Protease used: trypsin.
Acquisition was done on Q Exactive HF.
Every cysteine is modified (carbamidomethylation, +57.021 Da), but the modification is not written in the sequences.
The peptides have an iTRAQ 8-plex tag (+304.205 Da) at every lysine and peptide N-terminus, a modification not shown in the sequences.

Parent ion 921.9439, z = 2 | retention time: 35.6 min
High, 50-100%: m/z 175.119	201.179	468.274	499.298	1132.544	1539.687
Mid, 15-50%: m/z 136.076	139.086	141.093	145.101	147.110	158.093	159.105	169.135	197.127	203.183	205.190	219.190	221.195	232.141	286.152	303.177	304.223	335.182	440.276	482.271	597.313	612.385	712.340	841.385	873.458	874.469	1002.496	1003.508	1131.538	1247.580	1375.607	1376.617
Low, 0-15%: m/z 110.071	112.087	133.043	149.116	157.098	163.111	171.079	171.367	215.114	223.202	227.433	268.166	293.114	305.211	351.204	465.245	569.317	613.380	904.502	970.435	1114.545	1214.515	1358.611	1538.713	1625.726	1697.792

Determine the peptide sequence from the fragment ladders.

From precursor m/z 921.9439 and charge 2+, the neutral mass comes to 1841.873 Da.

Stepping through the y ions from the C-terminus, beginning from water plus a proton (19.018):
y1 175.119: +156.101 = R
y2 232.141: +57.022 = G
y3 303.177: +71.036 = A
y5 499.298: +196.121 = a gap consistent with P + V
y6 612.385: +113.087 = L/I
y8 873.458: +261.073 = a gap consistent with C(+57.02) + T, or M(+15.99) + N
y9 1002.496: +129.038 = E
y10 1131.538: +129.042 = E
y12 1375.607: +244.069 = a gap consistent with D + E, or M(+15.99) + P
Remaining mass between the last y ion and MH+: 467.27 = Y with the terminal +304.21

Starting from a proton (1.007), the b series reads from the N-terminus:
b1 468.274: +467.267 = Y with the terminal +304.21
b2 597.313: +129.039 = E
b3 712.340: +115.027 = D
b4 841.385: +129.045 = E
b5 970.435: +129.050 = E

That gives YEDEE<gap 261.073>L<gap 196.121>AGR; these steps do not settle the rest. L stands for leucine or isoleucine, which have the same mass.

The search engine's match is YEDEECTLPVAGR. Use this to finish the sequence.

261.073 Da is C[Carbamidomethyl]T, whose residues add up to 261.078.
196.121 Da is PV, whose residues add up to 196.121.
Calculated mass 1841.877 Da; observed 1841.873 Da.

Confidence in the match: firm
Fragment annotation:
499.30  y5
175.12  y1
468.27  b1
1131.54  y10
712.34  b3
482.27  y5-NH3
874.47  y8 M+1
873.46  y8
286.15  y3-NH3
612.39  y6
440.28  a1
303.18  y3
158.09  y1-NH3
136.08  Y immonium
597.31  b2
232.14  y2
841.39  b4
1002.50  y9
1375.61  y12
305.21  intact tag
133.04  C(cam) immonium
268.17  internal-PVA
112.09  R-NH3 immonium
1358.61  y12-NH3
970.44  b5
215.11  y2-NH3
569.32  a2